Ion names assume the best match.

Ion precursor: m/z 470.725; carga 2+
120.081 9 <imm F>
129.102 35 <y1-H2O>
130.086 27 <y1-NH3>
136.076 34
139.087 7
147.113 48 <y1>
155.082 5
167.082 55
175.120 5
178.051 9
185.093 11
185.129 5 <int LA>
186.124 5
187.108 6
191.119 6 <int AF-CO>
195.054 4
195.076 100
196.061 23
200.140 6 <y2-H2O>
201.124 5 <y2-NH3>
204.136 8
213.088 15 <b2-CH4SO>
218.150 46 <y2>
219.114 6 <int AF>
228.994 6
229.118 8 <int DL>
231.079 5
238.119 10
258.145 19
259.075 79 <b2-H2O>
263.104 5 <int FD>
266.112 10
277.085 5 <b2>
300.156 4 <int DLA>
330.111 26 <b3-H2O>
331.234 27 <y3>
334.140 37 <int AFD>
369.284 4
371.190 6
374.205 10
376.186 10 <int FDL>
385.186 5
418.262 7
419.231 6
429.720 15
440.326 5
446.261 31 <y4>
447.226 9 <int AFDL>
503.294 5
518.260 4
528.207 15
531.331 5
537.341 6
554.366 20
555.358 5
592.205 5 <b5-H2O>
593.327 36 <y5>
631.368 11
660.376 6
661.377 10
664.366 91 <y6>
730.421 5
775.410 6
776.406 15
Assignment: EM[+15.9949]AFDLAK
Confidence: 99%
Mods: oxidation on M2 | Elemental formula: C41H65N9O14S | Calculated monoisotopic mass: 939.4372 Da | Bond coverage: 6 of 7 | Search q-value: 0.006 | Measured neutral mass: 939.435 Da | Residues whose order the peaks leave open: E1-M2

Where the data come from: Sample conditions: organism: Metallosphaera javensis and Candidatus Micrarchaeota ARM-1; material: whole cells; treatment: co-culture with symbiont ARM-1. Proteolytic enzyme: trypsin. For these measurements the instrument was Orbitrap Exploris 480 and fragmentation was done by HCD.